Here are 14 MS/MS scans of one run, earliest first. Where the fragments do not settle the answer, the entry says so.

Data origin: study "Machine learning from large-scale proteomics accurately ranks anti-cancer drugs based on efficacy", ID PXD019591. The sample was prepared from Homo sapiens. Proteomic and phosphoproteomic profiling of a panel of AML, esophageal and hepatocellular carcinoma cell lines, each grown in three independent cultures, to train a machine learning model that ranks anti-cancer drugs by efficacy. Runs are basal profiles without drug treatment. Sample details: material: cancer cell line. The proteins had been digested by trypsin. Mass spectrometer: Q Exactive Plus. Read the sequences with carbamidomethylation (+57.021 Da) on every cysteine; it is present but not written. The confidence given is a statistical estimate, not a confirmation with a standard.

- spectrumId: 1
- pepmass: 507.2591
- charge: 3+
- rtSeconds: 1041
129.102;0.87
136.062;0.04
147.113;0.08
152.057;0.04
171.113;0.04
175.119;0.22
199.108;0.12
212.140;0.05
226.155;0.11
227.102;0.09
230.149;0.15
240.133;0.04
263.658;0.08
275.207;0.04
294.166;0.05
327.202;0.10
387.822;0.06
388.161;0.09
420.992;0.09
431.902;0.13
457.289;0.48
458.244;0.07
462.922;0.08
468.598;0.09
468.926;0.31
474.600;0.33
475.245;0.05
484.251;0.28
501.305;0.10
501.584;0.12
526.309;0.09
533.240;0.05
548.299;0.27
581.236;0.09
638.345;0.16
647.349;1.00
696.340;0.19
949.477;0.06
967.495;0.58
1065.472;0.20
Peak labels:
mz,ion
171.113,internal PT-CO
175.119,y_1
199.108,internal PT
212.140,internal TK-H2O
226.155,b_2
227.102,internal PE
230.149,internal TK
263.658,y_5-H3PO4²⁺
327.202,b_3
457.289,y_4
474.600,precursor-H3PO4³⁺
484.251,y_9-H3PO4²⁺
501.584,precursor-NH3³⁺
526.309,y_5-H3PO4
533.240,y_9²⁺
548.299,y_10-H3PO4²⁺
647.349,y_12-H3PO4²⁺
696.340,y_12²⁺
967.495,y_9-H3PO4
1065.472,y_9
Candidate peptides:
  KPTKPESQS[+79.9663]PGKR: secure

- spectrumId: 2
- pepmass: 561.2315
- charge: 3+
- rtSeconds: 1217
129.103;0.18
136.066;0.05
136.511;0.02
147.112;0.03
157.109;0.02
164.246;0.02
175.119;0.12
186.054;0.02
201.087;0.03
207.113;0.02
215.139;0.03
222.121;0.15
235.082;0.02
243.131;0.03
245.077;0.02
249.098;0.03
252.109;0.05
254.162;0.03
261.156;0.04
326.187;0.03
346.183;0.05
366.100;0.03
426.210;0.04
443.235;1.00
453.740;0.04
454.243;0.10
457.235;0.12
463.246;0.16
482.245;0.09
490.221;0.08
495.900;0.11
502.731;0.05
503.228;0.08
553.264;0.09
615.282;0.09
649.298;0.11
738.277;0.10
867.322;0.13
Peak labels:
mz,ion
157.109,y_1-H2O
175.119,y_1
201.087,internal EA
222.121,y_4²⁺
245.077,internal DE
346.183,y_3
426.210,y_4-NH3
443.235,y_4
615.282,y_6
738.277,b_6
867.322,b_7
Candidate peptides:
  DNQHQDEAEGDPGNR: probable

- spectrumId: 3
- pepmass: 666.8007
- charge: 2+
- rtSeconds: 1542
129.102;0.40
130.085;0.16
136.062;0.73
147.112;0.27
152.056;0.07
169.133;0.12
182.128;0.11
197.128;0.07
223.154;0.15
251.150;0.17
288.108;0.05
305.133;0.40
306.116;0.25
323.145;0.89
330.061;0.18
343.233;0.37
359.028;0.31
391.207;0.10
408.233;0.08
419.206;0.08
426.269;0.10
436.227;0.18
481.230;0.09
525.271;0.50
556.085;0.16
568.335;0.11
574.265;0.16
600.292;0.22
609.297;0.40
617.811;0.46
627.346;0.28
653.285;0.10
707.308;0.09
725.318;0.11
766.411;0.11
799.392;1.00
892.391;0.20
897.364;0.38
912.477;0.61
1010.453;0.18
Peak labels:
mz,ion
129.102,y_1-H2O
130.085,y_1-NH3
147.112,y_1
169.133,internal PV-CO
197.128,internal PV
223.154,internal HL-CO
251.150,internal HL
305.133,b_3-H2O
306.116,b_3-NH3
323.145,b_3
343.233,y_3
408.233,a_4
419.206,b_4-NH3
426.269,y_4-H3PO4
436.227,b_4
525.271,y_11-H3PO4²⁺
574.265,y_11²⁺
617.811,precursor-H3PO4²⁺
627.346,y_7-H3PO4
707.308,y_7-H2O
725.318,y_7
799.392,y_9-H3PO4
892.391,b_10-H3PO4
897.364,y_9
912.477,y_10-H3PO4
1010.453,y_10
Candidate peptides:
  ANHLGDSGGT[+79.9663]PVK: probable
  ANHLGDS[+79.9663]GGTPVK: outside chance
The site of the modification is ambiguous.

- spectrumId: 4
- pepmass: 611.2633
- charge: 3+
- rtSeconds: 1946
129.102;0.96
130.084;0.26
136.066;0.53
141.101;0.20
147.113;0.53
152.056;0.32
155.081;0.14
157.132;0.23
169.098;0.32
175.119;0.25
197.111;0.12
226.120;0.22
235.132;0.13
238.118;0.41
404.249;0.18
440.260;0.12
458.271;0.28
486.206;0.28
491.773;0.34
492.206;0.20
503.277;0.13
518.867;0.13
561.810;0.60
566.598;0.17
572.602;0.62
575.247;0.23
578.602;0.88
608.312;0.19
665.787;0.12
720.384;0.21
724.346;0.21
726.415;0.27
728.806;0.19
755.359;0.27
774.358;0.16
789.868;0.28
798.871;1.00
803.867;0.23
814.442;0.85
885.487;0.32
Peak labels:
mz,ion
129.102,y_1-H2O
130.084,y_1-NH3
147.113,y_1
404.249,y_4
578.602,precursor-H3PO4³⁺
665.787,b_12-H3PO4²⁺
755.359,y_14-H3PO4²⁺
798.871,y_15-H3PO4²⁺
Candidate peptides:
  HSGSDRSSFS[+79.9663]HYSGLK: outside chance
  HSGS[+79.9663]DRSSFSHYSGLK: outside chance
  HSGSDRSS[+79.9663]FSHYSGLK: outside chance
  HSGSDRS[+79.9663]SFSHYSGLK: outside chance
The site of the modification is ambiguous.

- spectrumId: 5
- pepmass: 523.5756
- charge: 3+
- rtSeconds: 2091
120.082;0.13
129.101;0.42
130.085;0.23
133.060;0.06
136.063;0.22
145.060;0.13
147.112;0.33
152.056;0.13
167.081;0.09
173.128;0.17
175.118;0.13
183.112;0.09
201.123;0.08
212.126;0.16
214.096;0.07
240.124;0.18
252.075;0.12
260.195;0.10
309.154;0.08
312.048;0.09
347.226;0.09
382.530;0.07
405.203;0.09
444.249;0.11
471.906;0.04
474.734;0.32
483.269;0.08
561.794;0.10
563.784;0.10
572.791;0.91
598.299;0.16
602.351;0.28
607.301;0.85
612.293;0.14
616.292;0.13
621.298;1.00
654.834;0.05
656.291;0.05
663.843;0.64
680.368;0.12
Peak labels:
mz,ion
129.101,y_1-H2O
130.085,y_1-NH3
145.060,b_2
147.112,y_1
173.128,internal SL-CO
183.112,internal SL-H2O
201.123,internal SL
260.195,y_2
347.226,y_3
444.249,y_8²⁺
563.784,y_10-H2O²⁺
572.791,y_10²⁺
602.351,y_6
607.301,y_11-H3PO4²⁺
656.291,y_11²⁺
663.843,y_12-H3PO4²⁺
Candidate peptides:
  GSLS[+79.9663]PCREPGTSLK: secure

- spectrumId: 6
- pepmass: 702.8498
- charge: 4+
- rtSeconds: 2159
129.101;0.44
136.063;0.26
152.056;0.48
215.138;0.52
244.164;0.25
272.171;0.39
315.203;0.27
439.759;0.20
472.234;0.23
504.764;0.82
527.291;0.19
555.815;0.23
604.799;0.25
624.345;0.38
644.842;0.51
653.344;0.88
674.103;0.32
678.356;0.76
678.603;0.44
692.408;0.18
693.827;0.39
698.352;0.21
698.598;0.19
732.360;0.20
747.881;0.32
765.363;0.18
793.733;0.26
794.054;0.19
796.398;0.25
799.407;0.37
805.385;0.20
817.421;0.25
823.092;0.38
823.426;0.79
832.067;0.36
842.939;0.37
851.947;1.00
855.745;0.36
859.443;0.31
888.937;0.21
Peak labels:
mz,ion
129.101,y_1-H2O
215.138,a_2
244.164,y_2
315.203,y_3
504.764,y_9²⁺
624.345,b_11²⁺
678.356,precursor-H3PO4⁴⁺
678.603,precursor-H3PO4⁴⁺ 13C
692.408,b_6
698.352,precursor-H2O⁴⁺
698.598,precursor-NH3⁴⁺
793.733,b_20³⁺
796.398,y_14-H3PO4²⁺
832.067,b_21³⁺
851.947,b_15-H3PO4²⁺
855.745,b_22³⁺
888.937,y_16-H3PO4²⁺
Candidate peptides:
  ELPRPVLEGQQSERT[+79.9663]PNNRPDAPK: uncertain
  ELPRPVLEGQQS[+79.9663]ERTPNNRPDAPK: outside chance
The site of the modification is ambiguous.

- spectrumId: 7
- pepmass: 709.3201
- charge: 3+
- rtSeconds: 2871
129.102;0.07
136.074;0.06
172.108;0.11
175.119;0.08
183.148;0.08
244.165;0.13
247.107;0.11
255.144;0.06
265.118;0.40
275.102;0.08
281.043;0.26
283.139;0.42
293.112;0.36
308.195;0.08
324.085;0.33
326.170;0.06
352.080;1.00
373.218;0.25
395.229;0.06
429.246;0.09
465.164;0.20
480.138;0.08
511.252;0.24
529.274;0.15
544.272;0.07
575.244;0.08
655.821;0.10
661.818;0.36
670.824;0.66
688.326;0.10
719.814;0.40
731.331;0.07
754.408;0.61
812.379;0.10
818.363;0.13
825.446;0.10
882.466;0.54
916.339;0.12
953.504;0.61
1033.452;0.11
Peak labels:
mz,ion
136.074,imm Y
175.119,y_1
265.118,a_2
275.102,b_2-H2O
283.139,internal PGQ
293.112,b_2
308.195,internal PPL
373.218,y_3
395.229,internal PPLS
529.274,y_5-H3PO4
670.824,y_13-H3PO4²⁺
688.326,b_6
719.814,y_13²⁺
731.331,y_7-H3PO4
818.363,y_8-H3PO4
916.339,y_8
1033.452,y_10-H3PO4
Candidate peptides:
  EYIPGQPPLSQSSDSS[+79.9663]PTR: uncertain
  EYIPGQPPLSQSSDS[+79.9663]SPTR: outside chance
The site of the modification is ambiguous.

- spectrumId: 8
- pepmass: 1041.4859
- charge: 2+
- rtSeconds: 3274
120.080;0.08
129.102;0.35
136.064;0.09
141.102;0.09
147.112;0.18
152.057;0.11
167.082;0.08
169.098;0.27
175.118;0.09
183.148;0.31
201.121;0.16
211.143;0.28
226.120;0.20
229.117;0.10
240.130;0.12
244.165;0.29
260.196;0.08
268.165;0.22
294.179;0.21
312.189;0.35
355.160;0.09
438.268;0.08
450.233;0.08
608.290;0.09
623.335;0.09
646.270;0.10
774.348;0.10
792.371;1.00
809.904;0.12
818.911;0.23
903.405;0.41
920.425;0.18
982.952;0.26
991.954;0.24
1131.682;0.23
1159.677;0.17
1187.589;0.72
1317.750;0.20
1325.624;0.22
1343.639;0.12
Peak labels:
mz,ion
129.102,y_1-H2O
147.112,y_1
201.121,a_2
229.117,b_2
260.196,y_2
268.165,internal PGI
294.179,internal TPL-H2O
312.189,internal TPL
608.290,y_5
623.335,b_6-H2O
646.270,internal PSCGMI
792.371,y_7
903.405,y_8-NH3
920.425,y_8
1187.589,y_11
1343.639,y_13-H3PO4
Candidate peptides:
  EVTPLTSS[+79.9663]PGIQPSCGMIK: uncertain
  EVT[+79.9663]PLTSSPGIQPSCGMIK: outside chance
  EVTPLTS[+79.9663]SPGIQPSCGMIK: outside chance
  EVTPLT[+79.9663]SSPGIQPSCGMIK: outside chance
The site of the modification is ambiguous.

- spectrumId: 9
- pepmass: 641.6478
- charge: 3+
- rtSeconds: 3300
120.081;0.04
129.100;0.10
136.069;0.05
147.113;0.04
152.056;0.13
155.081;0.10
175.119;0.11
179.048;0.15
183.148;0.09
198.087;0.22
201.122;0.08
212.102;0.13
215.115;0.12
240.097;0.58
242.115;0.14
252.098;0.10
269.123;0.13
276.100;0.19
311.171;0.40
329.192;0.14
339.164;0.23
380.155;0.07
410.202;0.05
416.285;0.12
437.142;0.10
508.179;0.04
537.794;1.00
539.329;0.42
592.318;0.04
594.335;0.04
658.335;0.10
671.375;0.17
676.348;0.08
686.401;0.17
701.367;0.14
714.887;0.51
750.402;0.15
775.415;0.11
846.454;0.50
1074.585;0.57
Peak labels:
mz,ion
120.081,imm F
155.081,internal GP
175.119,y_1
198.087,b_3-H3PO4
215.115,y_2-NH3
242.115,internal SGP
329.192,y_3
537.794,y_10²⁺
539.329,y_5
594.335,y_11²⁺
671.375,y_13²⁺
686.401,y_6
714.887,y_14²⁺
750.402,y_15²⁺
1074.585,y_10
Candidate peptides:
  GAS[+79.9663]QASGPLPGPHFPLPGR: secure

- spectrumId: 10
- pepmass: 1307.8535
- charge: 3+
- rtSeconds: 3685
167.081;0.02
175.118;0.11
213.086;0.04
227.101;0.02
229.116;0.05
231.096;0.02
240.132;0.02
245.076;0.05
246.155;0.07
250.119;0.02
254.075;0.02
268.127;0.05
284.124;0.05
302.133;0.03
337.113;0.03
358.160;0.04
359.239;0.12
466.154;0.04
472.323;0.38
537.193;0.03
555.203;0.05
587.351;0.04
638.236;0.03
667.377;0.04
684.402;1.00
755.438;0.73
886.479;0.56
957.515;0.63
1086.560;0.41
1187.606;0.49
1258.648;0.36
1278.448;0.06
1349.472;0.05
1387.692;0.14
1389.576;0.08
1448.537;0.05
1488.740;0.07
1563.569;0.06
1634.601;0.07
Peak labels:
mz,ion
175.118,y_1
213.086,internal PD
227.101,internal EP
229.116,b_2
231.096,internal TE
245.076,internal DE
246.155,y_2
284.124,internal APD
302.133,internal TEA
358.160,b_3
359.239,y_3
472.323,y_4
587.351,y_5
667.377,y_6-NH3
684.402,y_6
755.438,y_7
886.479,y_8
957.515,y_9
1086.560,y_10
1187.606,y_11
1258.648,y_12
1387.692,y_13
1389.576,b_12
1488.740,y_14
Candidate peptides:
  IDEPSTPYHSMMGDDEDACS[+79.9663]DTEATEAMAPDILAR: uncertain
  IDEPST[+79.9663]PYHSMMGDDEDACSDTEATEAMAPDILAR: outside chance
  IDEPS[+79.9663]TPYHSMMGDDEDACSDTEATEAMAPDILAR: outside chance
  IDEPSTPYHS[+79.9663]MMGDDEDACSDTEATEAMAPDILAR: outside chance
The site of the modification is ambiguous.

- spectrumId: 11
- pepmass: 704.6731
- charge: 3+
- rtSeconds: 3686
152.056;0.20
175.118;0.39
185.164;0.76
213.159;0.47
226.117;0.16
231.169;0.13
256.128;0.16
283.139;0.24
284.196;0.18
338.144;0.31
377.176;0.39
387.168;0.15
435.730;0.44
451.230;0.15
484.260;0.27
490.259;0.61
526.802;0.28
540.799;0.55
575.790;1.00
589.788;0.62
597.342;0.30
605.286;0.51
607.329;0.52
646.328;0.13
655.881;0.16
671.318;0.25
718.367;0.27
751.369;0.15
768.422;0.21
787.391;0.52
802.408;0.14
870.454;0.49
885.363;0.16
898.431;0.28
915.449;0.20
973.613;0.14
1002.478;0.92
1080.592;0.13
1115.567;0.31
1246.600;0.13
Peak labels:
mz,ion
175.118,y_1
185.164,a_2
213.159,b_2
256.128,internal ASP
284.196,b_3
377.176,y_3
387.168,internal PSAM
490.259,y_4
605.286,y_5
718.367,y_6
751.369,y_14-H3PO4²⁺
768.422,b_9
787.391,y_7-H3PO4
885.363,y_7
915.449,y_8-H3PO4
1002.478,y_9-H3PO4
1115.567,y_10-H3PO4
1246.600,y_11-H3PO4
Candidate peptides:
  LVAAASPSAMLSQS[+79.9663]LDLSDR: secure

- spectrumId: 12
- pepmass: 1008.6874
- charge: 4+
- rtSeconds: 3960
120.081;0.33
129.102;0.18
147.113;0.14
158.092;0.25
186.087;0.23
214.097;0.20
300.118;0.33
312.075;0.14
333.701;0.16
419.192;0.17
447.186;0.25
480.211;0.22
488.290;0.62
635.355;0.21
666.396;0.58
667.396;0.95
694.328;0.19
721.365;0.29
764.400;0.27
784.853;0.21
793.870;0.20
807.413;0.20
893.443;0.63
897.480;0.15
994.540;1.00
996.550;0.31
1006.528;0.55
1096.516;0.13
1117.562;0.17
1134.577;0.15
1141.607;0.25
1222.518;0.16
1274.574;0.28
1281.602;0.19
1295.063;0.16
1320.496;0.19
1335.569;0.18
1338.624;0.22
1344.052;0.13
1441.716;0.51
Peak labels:
mz,ion
120.081,imm F
129.102,y_1-H2O
147.113,y_1
158.092,a_2
186.087,b_2
488.290,y_4
635.355,y_5
764.400,y_6
893.443,y_7
1006.528,y_8
1117.562,y_9-NH3
1134.577,y_9
1344.052,b_23-H3PO4²⁺
Candidate peptides:
  NAS[+79.9663]ASFQELEDKKELS[+79.9663]EESEDEELQLEEFPMLK: outside chance
  NASAS[+79.9663]FQELEDKKELS[+79.9663]EESEDEELQLEEFPMLK: outside chance
  NAS[+79.9663]ASFQELEDKKELSEES[+79.9663]EDEELQLEEFPMLK: outside chance
  NASAS[+79.9663]FQELEDKKELSEES[+79.9663]EDEELQLEEFPMLK: outside chance
The site of the modification is ambiguous.

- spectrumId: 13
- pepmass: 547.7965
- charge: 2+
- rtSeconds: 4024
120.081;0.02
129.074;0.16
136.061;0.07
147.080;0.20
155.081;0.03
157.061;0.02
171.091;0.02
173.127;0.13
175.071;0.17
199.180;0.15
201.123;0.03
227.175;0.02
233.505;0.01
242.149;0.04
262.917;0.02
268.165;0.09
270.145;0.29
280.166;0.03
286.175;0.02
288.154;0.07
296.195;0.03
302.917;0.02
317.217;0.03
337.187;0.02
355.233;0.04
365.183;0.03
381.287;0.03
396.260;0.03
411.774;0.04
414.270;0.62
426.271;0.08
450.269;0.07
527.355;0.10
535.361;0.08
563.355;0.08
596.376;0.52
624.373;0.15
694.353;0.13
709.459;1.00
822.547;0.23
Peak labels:
mz,ion
155.081,internal GP
157.061,internal SS-H2O
173.127,a_2
175.071,internal SS
199.180,internal LI-CO
201.123,b_2
227.175,internal LI
242.149,y_5-H3PO4²⁺
268.165,internal IGP
270.145,b_3-H2O
288.154,b_3
355.233,y_7-H3PO4²⁺
596.376,y_6-H3PO4
694.353,y_6
709.459,y_7-H3PO4
Candidate peptides:
  LSSLIIGPS[+79.9663]K: probable

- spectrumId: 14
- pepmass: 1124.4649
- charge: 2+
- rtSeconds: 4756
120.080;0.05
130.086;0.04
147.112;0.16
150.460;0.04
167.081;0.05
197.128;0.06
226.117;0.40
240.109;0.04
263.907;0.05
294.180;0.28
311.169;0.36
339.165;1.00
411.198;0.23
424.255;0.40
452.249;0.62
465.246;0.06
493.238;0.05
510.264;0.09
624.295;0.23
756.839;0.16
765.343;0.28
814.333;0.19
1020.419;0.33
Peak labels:
mz,ion
120.080,imm F
130.086,y_1-NH3
147.112,y_1
226.117,internal PQ
294.180,y_2
311.169,a_3
339.165,b_3
411.198,internal APQN
424.255,a_4
452.249,b_4
510.264,internal PQNAV
624.295,y_5
814.333,y_14-H3PO4²⁺
Candidate peptides:
  [-17.0265]-QNLLAPQNAVS[+79.9663]S[+79.9663]EETNDFK: probable